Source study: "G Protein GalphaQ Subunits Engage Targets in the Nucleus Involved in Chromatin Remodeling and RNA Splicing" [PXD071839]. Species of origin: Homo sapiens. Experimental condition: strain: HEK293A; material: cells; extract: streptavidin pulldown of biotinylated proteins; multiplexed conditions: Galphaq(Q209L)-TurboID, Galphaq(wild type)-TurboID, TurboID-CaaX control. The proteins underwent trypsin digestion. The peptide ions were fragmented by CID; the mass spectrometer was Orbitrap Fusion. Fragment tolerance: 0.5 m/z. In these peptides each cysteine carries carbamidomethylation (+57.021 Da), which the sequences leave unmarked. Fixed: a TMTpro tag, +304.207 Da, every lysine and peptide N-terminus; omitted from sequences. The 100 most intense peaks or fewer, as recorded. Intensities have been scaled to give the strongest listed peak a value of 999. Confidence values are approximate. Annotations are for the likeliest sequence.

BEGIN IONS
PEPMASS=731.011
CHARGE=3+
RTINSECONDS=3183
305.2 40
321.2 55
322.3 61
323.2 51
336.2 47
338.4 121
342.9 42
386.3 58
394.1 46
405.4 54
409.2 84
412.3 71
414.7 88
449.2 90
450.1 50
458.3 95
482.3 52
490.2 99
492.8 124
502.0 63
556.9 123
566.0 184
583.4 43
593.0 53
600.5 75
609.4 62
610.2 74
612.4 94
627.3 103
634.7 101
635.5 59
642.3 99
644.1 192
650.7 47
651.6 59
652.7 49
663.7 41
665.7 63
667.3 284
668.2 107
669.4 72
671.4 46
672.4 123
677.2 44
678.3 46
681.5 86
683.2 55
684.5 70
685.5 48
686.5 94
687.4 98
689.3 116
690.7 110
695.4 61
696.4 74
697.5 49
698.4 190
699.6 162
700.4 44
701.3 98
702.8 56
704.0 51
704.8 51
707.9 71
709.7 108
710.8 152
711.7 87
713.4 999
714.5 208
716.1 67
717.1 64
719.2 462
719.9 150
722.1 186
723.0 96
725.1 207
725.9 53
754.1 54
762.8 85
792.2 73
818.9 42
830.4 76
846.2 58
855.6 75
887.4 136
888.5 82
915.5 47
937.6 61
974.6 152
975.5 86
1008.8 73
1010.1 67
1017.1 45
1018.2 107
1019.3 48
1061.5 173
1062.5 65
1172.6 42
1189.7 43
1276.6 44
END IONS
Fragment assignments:
482.3	y4
610.2	y5 +Q
667.3	y6 +G
830.4	y7 +Y
887.4	y8 +G
1061.5	y10 +SS
1276.6	y12 +SQ
710.8	y14^2 +GS
490.2	b2 +GQ
627.3	b3 +H
414.7	b6^2 +GSG
458.3	b7^2 +S
566.0	b9^2 +SQ
681.5	b12^2 +SSG
762.8	b13^2 +Y
556.9	b9-H2O^2
672.4	b12-H2O^2
725.1	precursor-H2O^3
668.2	y6 iso1
888.5	y8 iso1
1062.5	y10 iso1
Candidate: GQHGSGSSQSSGYGQYGSR, very strong
Mods: only the fixed ones; Formula: C83[13C]7H136N28[15N]2O34; Share of listed intensity explained: 25%; Bond coverage: 11 of 18; Source protein: Filaggrin-2 (FLG2, Q5D862); Neutral mass: 2190.011 Da; Peptide ends: one end was not made by the enzyme